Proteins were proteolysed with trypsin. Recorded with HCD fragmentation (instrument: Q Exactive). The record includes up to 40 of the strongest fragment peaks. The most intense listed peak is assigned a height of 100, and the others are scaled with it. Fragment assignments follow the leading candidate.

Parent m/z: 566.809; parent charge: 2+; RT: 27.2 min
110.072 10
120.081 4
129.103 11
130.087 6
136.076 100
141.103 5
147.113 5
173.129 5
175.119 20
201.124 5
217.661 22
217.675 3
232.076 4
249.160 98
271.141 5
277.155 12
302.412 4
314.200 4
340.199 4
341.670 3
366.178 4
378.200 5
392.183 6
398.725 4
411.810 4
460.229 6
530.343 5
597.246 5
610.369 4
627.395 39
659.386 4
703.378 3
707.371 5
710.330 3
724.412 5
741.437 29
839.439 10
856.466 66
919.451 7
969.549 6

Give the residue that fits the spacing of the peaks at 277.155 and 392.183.
That is a gap of 115.028, so it matches aspartate (D) (residue mass 115.027).

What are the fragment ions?
136.076 Imm-Y; 175.119 y1+; 249.160 a2+; 277.155 b2+; 314.200 y4++; 340.199 int PK[GG]; 392.183 b3+; 530.343 y3+; 610.369 y4-NH3+; 627.395 y4+; 724.412 y5-NH3+; 741.437 y5+; 839.439 y6-NH3+; 856.466 y6+; 969.549 y7+

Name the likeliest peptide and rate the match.
YIDNPK[GG]LR (0.99)